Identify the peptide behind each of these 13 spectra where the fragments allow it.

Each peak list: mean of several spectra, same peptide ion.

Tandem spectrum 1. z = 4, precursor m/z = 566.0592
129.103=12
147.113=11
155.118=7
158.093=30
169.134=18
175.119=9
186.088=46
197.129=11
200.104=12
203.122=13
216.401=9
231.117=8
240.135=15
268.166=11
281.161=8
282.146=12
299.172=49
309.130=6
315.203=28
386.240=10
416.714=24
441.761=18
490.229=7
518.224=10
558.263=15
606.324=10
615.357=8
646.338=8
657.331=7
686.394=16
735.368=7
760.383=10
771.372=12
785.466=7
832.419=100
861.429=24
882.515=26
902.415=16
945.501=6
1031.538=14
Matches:
* (+43.01)-GHAKPYTAPVAATAPVAASGPKR 90%
Chemical formula: C100H161N31O29
Ion assignments: 158.093 -> y1-NH3 | 882.515 -> y9 | 441.761 -> y9 2+ | 686.394 -> y7 | 268.166 -> internal-APV | 175.119 -> y1 | 615.357 -> y6 | 785.466 -> y8 | 309.130 -> b3

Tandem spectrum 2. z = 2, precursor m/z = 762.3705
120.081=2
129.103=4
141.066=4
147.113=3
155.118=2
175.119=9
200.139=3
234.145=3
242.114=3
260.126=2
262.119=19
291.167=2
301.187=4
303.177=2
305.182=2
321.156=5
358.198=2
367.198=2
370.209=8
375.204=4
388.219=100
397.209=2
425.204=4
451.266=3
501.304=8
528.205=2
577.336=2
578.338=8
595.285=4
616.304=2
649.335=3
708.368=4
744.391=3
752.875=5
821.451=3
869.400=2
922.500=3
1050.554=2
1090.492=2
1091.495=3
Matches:
* Q(+0.98)SEQQTLLYEQR 50%
* QSEQ(+0.98)QTLLYEQR 35%
* other 15%
Too few site-determining ions to place the modification firmly.
Ion assignments under the best match: 175.119 -> y1 | 595.285 -> y4 | 708.368 -> y5 | 922.500 -> y7 | 821.451 -> y6 | 303.177 -> y2 | 1050.554 -> y8

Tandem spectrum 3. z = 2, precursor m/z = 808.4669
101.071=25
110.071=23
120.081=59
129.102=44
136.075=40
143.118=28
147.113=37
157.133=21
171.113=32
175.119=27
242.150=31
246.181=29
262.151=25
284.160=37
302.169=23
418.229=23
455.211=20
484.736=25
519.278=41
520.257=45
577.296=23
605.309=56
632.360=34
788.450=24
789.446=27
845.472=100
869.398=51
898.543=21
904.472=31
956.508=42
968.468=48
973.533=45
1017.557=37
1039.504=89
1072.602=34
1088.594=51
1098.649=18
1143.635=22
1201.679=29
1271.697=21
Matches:
* STILLALDLVLSDSR 99%
Chemical formula: C71H126N18O24
Ion assignments: 1088.594 -> y10 | 1017.557 -> y9 | 284.160 -> b3-H2O | 904.472 -> y8 | 1201.679 -> y11 | 175.119 -> y1 | 789.446 -> y7 | 262.151 -> y2 | 577.296 -> y5 | 302.169 -> b3

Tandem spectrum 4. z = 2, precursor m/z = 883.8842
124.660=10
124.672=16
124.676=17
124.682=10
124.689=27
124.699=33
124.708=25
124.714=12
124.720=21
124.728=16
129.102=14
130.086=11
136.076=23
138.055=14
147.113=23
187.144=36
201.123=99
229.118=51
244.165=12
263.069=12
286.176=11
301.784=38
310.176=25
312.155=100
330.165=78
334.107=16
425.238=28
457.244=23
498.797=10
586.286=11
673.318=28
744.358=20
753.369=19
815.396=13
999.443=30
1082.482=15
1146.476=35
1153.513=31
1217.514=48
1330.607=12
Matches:
* DITLAM(+15.99)D(+15.99)C(+57.02)AASEFYK 99%
Chemical formula: C75H115N17O28S2
Ion assignments: 312.155 -> b3-H2O | 201.123 -> a2 | 330.165 -> b3 | 229.118 -> b2 | 425.238 -> b4-H2O | 673.318 -> y5 | 310.176 -> y2 | 147.113 -> y1 | 457.244 -> y3 | 136.076 -> Imm-Y | 744.358 -> y6 | 129.102 -> y1-H2O | 815.396 -> y7 | 130.086 -> y1-NH3 | 286.176 -> internal-TLA | 586.286 -> y4

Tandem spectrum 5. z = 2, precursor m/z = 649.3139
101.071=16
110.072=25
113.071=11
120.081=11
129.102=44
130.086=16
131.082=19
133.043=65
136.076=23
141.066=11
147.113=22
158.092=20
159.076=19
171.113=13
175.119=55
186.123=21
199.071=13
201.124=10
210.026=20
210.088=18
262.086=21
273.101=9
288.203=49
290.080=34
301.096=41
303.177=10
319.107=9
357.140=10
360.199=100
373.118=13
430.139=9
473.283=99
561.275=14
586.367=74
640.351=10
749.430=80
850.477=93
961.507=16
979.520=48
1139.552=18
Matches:
* GTC(+57.02)Q(+0.98)TYILGQR 99%
Chemical formula: C54H88N16O19S
Ion assignments: 360.199 -> y3 | 473.283 -> y4 | 850.477 -> y7 | 749.430 -> y6 | 586.367 -> y5 | 133.043 -> Imm-C(cam) | 175.119 -> y1 | 979.520 -> y8 | 301.096 -> b3-H2O | 290.080 -> internal-C(+57.02)Q(+0.98) | 136.076 -> Imm-Y | 262.086 -> internal-TC(+57.02) | 158.092 -> y1-NH3 | 159.076 -> b2 | 131.082 -> a2 | 1139.552 -> y9 | 961.507 -> y8-H2O | 101.071 -> Imm-Q | 561.275 -> y9-H2O 2+ | 171.113 -> internal-LG | 141.066 -> b2-H2O | 303.177 -> y2 | 319.107 -> b3 | 430.139 -> b4-H2O

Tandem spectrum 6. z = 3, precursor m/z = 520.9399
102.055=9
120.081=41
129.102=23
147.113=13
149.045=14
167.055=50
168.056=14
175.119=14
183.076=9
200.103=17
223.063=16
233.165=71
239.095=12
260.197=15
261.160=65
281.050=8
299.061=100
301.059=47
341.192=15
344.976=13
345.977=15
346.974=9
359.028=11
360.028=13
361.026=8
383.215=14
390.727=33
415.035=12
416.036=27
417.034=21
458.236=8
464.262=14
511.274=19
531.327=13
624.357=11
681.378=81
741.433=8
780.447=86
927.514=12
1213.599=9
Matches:
* KAMQALEEEGVVTR 60%
* other 40%
Ion assignments: 175.119 -> y1 | 531.327 -> y5 | 102.055 -> Imm-E | 1213.599 -> y11-NH3

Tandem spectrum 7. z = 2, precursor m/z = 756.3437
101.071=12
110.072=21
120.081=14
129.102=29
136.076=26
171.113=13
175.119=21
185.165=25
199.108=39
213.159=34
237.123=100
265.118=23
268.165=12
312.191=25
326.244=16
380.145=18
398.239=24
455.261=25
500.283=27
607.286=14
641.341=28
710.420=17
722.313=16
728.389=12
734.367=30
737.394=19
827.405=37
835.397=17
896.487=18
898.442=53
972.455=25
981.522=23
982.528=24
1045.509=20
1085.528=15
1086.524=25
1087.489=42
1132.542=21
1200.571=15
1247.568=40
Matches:
* TYDSFAADWGPGPK 99%
Chemical formula: C70H94N16O22
Ion assignments: 237.123 -> a2 | 898.442 -> y9 | 1247.568 -> y12 | 827.405 -> y8 | 129.102 -> y1-H2O | 641.341 -> y6 | 136.076 -> Imm-Y | 455.261 -> y5 | 398.239 -> y4 | 265.118 -> b2 | 1132.542 -> y11 | 1045.509 -> y10 | 380.145 -> b3 | 120.081 -> Imm-F

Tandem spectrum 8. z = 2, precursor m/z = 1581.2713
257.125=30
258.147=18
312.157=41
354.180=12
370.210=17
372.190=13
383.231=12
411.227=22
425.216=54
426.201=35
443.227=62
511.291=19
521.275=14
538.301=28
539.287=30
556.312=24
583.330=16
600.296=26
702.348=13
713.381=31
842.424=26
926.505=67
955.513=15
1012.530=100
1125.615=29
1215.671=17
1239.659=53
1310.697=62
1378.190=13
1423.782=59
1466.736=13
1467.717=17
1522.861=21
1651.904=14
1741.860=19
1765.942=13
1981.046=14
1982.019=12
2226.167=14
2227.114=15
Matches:
* VYQGGAGTSVNM(+15.99)NTNEVLANIGLELMGHQK 90%
Chemical formula: C133H217N39O46S2
Ion assignments: 1012.530 -> y9 | 1310.697 -> y12 | 1423.782 -> y13 | 1239.659 -> y11 | 713.381 -> y6 | 1125.615 -> y10 | 600.296 -> y5 | 842.424 -> y7 | 1522.861 -> y14 | 258.147 -> y2-NH3 | 955.513 -> y8 | 1981.046 -> y18 | 1651.904 -> y15 | 1765.942 -> y16 | 1982.019 -> y18 13C

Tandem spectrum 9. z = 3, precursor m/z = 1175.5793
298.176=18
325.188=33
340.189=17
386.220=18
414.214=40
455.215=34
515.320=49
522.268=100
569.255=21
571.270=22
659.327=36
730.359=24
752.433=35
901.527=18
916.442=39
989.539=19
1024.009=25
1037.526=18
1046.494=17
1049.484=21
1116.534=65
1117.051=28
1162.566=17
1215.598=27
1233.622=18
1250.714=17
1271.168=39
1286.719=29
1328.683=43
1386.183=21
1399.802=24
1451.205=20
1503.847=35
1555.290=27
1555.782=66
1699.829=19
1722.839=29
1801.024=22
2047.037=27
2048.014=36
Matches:
* (+100.02)-GVWPLEDNPLVNAPHIQSELVAEWAHPYSR 60%
* other 40%
Ion assignments: 522.268 -> y4 | 1116.534 -> y9 | 1328.683 -> y11 | 916.442 -> y7 | 659.327 -> y5 | 455.215 -> internal-PLED | 325.188 -> internal-NPL | 1722.839 -> b15-NH3 | 1215.598 -> y10 | 730.359 -> y6 | 569.255 -> internal-PLEDN | 1037.526 -> y18-NH3 2+ | 340.189 -> internal-PLE

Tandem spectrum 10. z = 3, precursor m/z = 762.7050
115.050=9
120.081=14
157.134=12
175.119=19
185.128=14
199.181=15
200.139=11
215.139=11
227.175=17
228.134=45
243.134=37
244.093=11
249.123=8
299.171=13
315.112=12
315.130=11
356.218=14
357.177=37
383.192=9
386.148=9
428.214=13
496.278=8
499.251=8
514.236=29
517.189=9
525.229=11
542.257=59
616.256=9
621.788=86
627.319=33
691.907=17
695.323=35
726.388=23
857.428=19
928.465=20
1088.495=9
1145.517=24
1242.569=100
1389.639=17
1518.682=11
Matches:
* (+43.01)-ALENALLEFPGC(+57.02)AMVISHDR 99%
Chemical formula: C98H156N28O31S2
Ion assignments: 1242.569 -> y11 | 621.788 -> y11 2+ | 542.257 -> b5 | 228.134 -> b2 | 357.177 -> b3 | 243.134 -> internal-LE | 695.323 -> y12 2+ | 627.319 -> y5 | 514.236 -> y4 | 1145.517 -> y10 | 726.388 -> y6 | 928.465 -> y8 | 857.428 -> y7 | 175.119 -> y1 | 1389.639 -> y12 | 227.175 -> internal-LL | 199.181 -> internal-LL-CO | 120.081 -> Imm-F | 185.128 -> internal-AL | 356.218 -> internal-LLE | 299.171 -> internal-NAL | 428.214 -> internal-LENA | 315.112 -> internal-PGC(+57.02) | 157.134 -> internal-AL-CO | 1518.682 -> y13 | 200.139 -> a2 | 215.139 -> internal-LE-CO | 315.130 -> internal-ENA | 525.229 -> b5-NH3 | 244.093 -> internal-EN | 1088.495 -> y9 | 115.050 -> b1 | 386.148 -> internal-PGC(+57.02)A | 616.256 -> internal-PGC(+57.02)AMV | 517.189 -> internal-PGC(+57.02)AM

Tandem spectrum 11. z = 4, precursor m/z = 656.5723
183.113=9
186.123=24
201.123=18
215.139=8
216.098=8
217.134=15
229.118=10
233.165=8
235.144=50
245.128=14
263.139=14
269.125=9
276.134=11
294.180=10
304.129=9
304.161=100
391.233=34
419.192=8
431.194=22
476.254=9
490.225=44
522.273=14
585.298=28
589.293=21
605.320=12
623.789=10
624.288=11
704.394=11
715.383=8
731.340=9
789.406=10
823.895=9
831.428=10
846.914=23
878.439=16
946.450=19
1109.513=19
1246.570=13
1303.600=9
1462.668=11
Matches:
* VYGKPFADVAISQ(+0.98)HYDELVADER 99%
Chemical formula: C118H175N29O39
Ion assignments: 304.161 -> y2 | 235.144 -> a2 | 490.225 -> y4 | 186.123 -> internal-GK | 431.194 -> internal-PFAD | 589.293 -> y5 | 1109.513 -> y9 | 946.450 -> y8 | 201.123 -> internal-IS | 878.439 -> b8 | 245.128 -> b2-H2O | 263.139 -> b2 | 1246.570 -> y10 | 624.288 -> y10 2+ 13C | 623.789 -> y10 2+ | 831.428 -> y7 | 823.895 -> y14 2+ | 183.113 -> internal-IS-H2O | 419.192 -> y3

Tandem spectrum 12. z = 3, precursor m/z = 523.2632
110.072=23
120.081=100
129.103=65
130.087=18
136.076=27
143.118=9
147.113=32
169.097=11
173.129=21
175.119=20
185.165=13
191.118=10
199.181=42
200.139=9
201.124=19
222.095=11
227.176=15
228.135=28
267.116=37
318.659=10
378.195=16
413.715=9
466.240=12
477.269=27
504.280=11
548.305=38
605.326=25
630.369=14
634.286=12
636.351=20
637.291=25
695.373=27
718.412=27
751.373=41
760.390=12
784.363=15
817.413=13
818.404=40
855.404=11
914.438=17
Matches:
* QPAGK(+58.01)DFAFAGSSVK 90%
Chemical formula: C70H106N18O23
Ion assignments: 120.081 -> Imm-F | 129.103 -> y1-H2O | 548.305 -> y6 | 147.113 -> y1 | 695.373 -> y7 | 477.269 -> y5 | 637.291 -> b6-H2O | 130.087 -> y1-NH3 | 784.363 -> b7-H2O | 855.404 -> b8-H2O

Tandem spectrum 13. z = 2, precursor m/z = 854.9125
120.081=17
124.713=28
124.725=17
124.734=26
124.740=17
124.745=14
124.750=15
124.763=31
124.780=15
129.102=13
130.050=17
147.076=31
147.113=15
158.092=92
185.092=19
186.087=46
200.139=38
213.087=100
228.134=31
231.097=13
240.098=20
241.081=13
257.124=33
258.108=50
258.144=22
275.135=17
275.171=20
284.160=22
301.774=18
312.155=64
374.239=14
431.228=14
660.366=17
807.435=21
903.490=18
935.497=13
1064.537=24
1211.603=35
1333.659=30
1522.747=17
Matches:
* (+58.01)-GAPDVFEQFNTAVQK 99%
Chemical formula: C76H113N19O26
Ion assignments: 1211.603 -> y10 | 1064.537 -> y9 | 258.144 -> y2-NH3 | 807.435 -> y7 | 275.171 -> y2 | 1522.747 -> y13 | 660.366 -> y6 | 120.081 -> Imm-F | 147.113 -> y1 | 374.239 -> y3 | 935.497 -> y8 | 129.102 -> y1-H2O

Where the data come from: Sample species: Escherichia coli. For these spectra the fragmentation method was HCD.